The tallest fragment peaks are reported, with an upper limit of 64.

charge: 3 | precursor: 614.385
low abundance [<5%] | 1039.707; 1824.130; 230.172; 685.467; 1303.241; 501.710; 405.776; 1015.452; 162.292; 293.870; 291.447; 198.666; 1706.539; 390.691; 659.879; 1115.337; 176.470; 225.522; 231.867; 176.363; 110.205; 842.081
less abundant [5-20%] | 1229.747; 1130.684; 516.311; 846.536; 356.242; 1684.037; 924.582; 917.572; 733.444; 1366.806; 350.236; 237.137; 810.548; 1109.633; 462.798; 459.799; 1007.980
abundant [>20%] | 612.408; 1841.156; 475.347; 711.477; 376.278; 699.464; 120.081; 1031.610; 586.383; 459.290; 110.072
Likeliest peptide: [TMT6plex]-KLDLFANVVHVK[TMT6plex]
Assignment confidence: 55%
Next best: K[TMT6plex]LDLFANVVHVK[TMT6plex] (40%)
Protein match: Isocitrate dehydrogenase [NAD] subunit, mitochondrial (Idh3b, Q91VA7)
Location: 134-145
Protein's organism: Mus musculus
Ions assigned (first sequence): 612.408 is y3 | 1841.156 is p | 475.347 is y2 | 711.477 is y4 | 376.278 is y1 | 699.464 is b4 | 120.081 is imm. F | 1031.610 is b7 | 586.383 is b3 | 459.290 is b6 2+ | 110.072 is imm. H | 1229.747 is b9 | 1130.684 is b8 | 516.311 is b7 2+ | 846.536 is b5 | 356.242 is y4 2+ | 924.582 is y6 | 917.572 is b6 | 733.444 is b11 2+ | 1366.806 is b10 | 350.236 is b4 2+ | 237.137 is int. VH | 810.548 is y5 | 462.798 is y6 2+ | 230.172 is tag ion | 405.776 is y5 2+

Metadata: Derived from Mus musculus. Sample details: material: brain myelin; mixed conditions: wild type and FA2H knockout at 6, 13 and 17 months. The proteins were cleaved with trypsin. Spectra from LTQ Orbitrap Velos. Fragment peaks have been charge-reduced to 1+ wherever their charge could be determined.